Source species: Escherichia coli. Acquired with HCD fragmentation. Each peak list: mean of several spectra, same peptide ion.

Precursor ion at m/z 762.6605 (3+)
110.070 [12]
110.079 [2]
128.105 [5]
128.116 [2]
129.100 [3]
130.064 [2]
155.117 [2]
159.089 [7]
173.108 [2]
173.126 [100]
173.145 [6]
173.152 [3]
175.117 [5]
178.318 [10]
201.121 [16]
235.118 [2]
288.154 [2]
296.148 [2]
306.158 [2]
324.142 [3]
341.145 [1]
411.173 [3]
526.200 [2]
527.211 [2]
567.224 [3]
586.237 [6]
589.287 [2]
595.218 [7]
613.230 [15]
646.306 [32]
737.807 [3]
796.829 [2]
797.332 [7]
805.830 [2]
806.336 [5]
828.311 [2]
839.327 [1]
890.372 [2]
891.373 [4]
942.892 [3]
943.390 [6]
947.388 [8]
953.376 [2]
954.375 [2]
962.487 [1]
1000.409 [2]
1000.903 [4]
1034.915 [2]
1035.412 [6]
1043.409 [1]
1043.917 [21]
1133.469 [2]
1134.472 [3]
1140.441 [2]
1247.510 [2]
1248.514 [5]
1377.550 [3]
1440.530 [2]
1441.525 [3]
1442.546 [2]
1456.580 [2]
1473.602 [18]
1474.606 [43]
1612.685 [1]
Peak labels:
mz,ion
175.117,y1 +R
306.158,y2 +M
589.287,y4 +PW
646.306,y5 +G
890.372,y7 +ED
947.388,y8 +G
1133.469,y9 +W
567.224,y9^2
1248.514,y10 +N[+0.9840]
1377.550,y11 +E
1474.606,y12 +P
737.807,y12^2
806.336,y13^2 +H
942.892,y15^2 +SW
1043.409,y17^2 +SN
201.121,b2 +TV
288.154,b3 +S
1456.580,y12-H2O
797.332,y13-H2O^2
1034.915,y17-NH3^2
891.373,b8-H2O
173.126,a2
235.118,internal HP
296.148,internal WH-CO
324.142,internal WH
411.173,internal SWH
110.070,imm. H
159.089,imm. W
Putative peptide: TVSNSWHPEN[+0.9840]WGEDGPWMR
Certainty: 99%
Mods: deamidation on N10 | Explained intensity: 64% | Backbone bonds with an ion: 14 of 18 | From protein: Phosphoribosylformylglycinamidine synthase (purL, P15254) | Location: 1267-1285 | Taxon: Escherichia coli | Residues the ladder does not order: T1-V2, S5-W6, E13-D14, P16-W17